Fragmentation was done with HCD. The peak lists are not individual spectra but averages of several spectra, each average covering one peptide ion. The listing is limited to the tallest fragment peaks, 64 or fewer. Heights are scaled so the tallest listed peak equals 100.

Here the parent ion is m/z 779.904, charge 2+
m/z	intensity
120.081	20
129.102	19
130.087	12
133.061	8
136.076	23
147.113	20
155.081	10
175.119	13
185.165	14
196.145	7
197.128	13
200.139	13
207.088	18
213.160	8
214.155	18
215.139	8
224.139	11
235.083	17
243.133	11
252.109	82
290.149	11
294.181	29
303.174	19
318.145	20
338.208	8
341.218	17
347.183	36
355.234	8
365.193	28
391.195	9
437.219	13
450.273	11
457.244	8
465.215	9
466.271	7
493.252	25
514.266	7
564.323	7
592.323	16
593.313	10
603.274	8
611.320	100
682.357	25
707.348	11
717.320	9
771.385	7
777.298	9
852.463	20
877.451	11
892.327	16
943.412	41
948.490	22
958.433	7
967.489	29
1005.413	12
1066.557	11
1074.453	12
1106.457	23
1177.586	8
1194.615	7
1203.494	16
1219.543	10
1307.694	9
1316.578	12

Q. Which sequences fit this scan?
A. HNIQVN(deam)GIAPGYFK
Match confidence: 99%

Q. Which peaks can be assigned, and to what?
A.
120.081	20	imm. F
129.102	19	y1-H2O+
130.087	12	y1-NH3+
133.061	8	?
136.076	23	imm. Y
147.113	20	y1+
155.081	10	int PG
175.119	13	?
185.165	14	?
196.145	7	?
197.128	13	?
200.139	13	?
207.088	18	?
213.160	8	?
214.155	18	?
215.139	8	?
224.139	11	?
235.083	17	b2-NH3+
243.133	11	?
252.109	82	b2+
290.149	11	?
294.181	29	y2+
303.174	19	?
318.145	20	int PGY
338.208	8	?
341.218	17	int IQV
347.183	36	b3-H2O+
355.234	8	?
365.193	28	b3+
391.195	9	?
437.219	13	?
450.273	11	?
457.244	8	y3+
465.215	9	int PGYF
466.271	7	?
493.252	25	b4+
514.266	7	y4+
564.323	7	a5+
592.323	16	b5+
593.313	10	?
603.274	8	?
611.320	100	y5+
682.357	25	y6+
707.348	11	b6+
717.320	9	?
771.385	7	p-NH3++
777.298	9	?
852.463	20	y8+
877.451	11	b8+
892.327	16	?
943.412	41	?
948.490	22	b9+
958.433	7	?
967.489	29	y9+
1005.413	12	?
1066.557	11	y10+
1074.453	12	?
1106.457	23	?
1177.586	8	y11-NH3+
1194.615	7	y11+
1203.494	16	?
1219.543	10	?
1307.694	9	y12+
1316.578	12	?

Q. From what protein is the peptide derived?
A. 5-keto-D-gluconate 5-reductase (idnO, P0A9P9), residues 179 to 192.

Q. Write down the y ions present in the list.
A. y1, y2, y3, y4, y5, y6, y8, y9, y10, y11 and y12.

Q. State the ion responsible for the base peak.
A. The ion observed at m/z 611.320 is y5+. It represents the last 5 residues (PGYFK), charge 1+.